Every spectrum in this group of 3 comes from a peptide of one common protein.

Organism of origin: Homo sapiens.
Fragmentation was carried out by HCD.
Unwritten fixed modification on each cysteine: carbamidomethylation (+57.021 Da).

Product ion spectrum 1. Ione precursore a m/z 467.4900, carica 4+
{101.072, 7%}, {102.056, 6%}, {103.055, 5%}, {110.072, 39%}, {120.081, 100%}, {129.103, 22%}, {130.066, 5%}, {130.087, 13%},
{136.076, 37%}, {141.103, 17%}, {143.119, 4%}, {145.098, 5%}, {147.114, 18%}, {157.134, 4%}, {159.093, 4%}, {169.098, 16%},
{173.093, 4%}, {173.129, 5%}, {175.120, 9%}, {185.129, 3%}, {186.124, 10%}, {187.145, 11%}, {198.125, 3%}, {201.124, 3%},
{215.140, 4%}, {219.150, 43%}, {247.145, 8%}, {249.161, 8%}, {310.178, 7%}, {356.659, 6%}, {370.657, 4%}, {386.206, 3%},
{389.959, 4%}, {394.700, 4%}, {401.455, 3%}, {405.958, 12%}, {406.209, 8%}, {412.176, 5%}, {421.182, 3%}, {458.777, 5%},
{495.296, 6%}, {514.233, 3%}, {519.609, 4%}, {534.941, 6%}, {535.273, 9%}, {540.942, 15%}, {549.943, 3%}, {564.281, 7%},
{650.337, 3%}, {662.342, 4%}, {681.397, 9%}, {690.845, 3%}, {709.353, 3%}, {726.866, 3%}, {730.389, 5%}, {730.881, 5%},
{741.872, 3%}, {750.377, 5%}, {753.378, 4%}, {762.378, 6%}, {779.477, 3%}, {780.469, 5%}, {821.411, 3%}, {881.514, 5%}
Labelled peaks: y4 at 495.296; y6 at 681.397; y7 at 780.469; y8 at 881.514; y12++ at 662.342; y13++ at 726.866; y14++ at 762.378; y15+++ at 540.942; y15++++ at 405.958; b2 at 247.145; y2-H2O at 186.124; y14-CH4SO++ at 730.389; y14-H2O++ at 753.378; b14-H2O++ at 741.872; a2 at 219.150; PA-CO internal at 141.103; PA internal at 169.098; TV-CO internal at 173.129; TV internal at 201.124; imm. E at 102.056; imm. H at 110.072; imm. F at 120.081; imm. Y at 136.076; y15++++ M+1 at 406.209
Top hit: FVPAEM(ox)GTHTVSVKYKG
Estimated probability: 0.99
Close rivals: nothing close

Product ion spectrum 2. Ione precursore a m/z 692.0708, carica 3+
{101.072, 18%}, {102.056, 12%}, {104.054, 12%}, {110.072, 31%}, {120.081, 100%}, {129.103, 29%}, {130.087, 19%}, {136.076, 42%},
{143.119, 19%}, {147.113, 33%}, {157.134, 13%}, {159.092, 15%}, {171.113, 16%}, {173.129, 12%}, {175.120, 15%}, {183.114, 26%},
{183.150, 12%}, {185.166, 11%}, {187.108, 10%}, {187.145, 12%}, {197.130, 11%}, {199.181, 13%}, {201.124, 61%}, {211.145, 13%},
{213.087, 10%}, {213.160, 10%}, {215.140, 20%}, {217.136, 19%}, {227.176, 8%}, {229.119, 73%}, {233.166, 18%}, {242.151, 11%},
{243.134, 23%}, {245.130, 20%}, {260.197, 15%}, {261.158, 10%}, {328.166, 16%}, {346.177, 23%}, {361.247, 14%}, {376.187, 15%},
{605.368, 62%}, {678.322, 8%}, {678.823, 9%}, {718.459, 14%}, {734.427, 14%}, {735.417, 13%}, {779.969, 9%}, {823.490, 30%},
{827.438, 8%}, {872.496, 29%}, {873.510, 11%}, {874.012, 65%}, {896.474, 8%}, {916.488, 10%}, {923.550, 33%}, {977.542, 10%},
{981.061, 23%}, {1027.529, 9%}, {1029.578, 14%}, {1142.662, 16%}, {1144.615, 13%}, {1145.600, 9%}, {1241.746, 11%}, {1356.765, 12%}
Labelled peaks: y1 at 147.113; y2 at 260.197; y3 at 361.247; y5 at 605.368; y6 at 718.459; y13++ at 779.969; y14++ at 823.490; y15++ at 874.012; y16++ at 923.550; y17++ at 981.061; b2 at 229.119; b9 at 1029.578; b10 at 1144.615; b12 at 1356.765; b13++ at 735.417; y1-H2O at 129.103; y1-NH3 at 130.087; a2 at 201.124; IP-CO internal at 183.150; LV-CO internal at 185.166; TI-CO internal at 187.145; TI-H2O internal at 197.130; IP internal at 211.145; LV internal at 213.160; TI internal at 215.140; PF-CO internal at 217.136; PF internal at 245.130; PFT-H2O internal at 328.166; PFT internal at 346.177; FDL internal at 376.187; imm. F at 120.081
Top hit: LDVTSLRPFDLVIPFTIK
Estimated probability: 0.99
Close rivals: nothing close

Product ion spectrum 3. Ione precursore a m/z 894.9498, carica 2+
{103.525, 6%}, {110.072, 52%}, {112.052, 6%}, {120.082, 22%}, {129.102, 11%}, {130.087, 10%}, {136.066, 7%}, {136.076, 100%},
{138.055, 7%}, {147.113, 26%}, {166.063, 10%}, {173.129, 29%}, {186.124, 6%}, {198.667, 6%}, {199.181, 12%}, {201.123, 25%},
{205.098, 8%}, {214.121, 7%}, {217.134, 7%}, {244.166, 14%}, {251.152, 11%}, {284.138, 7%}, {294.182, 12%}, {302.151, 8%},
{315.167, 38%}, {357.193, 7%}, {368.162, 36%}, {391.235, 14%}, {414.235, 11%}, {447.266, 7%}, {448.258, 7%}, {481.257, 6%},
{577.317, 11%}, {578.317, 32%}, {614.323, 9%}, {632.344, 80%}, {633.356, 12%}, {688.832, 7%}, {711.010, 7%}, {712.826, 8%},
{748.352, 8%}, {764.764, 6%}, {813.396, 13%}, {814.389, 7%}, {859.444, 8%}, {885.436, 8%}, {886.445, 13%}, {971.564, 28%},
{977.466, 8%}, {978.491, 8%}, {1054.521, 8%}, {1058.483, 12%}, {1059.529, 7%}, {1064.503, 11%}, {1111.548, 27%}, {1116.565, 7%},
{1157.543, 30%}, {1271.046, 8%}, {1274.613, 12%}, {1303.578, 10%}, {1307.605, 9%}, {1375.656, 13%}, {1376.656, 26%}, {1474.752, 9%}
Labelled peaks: y1 at 147.113; y2 at 294.182; y3 at 391.235; y6 at 632.344; y10 at 1054.521; y11 at 1111.548; y12 at 1274.613; y13 at 1375.656; y14 at 1474.752; b2 at 201.123; b3 at 315.167; b4 at 414.235; b10 at 1058.483; b11 at 1157.543; b15++ at 748.352; y1-H2O at 129.102; y1-NH3 at 130.087; y6-H2O at 614.323; b16-NH3++ at 813.396; a2 at 173.129; precursor-NH3++ at 886.445; NV-CO internal at 186.124; NV internal at 214.121; imm. H at 110.072; imm. F at 120.082; imm. Y at 136.076
Top hit: SLNVTYGGHQ(deam)VPGSPFK
Estimated probability: 0.99
Close rivals: nothing close

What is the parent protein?
Filamin-A (FLNA, P21333).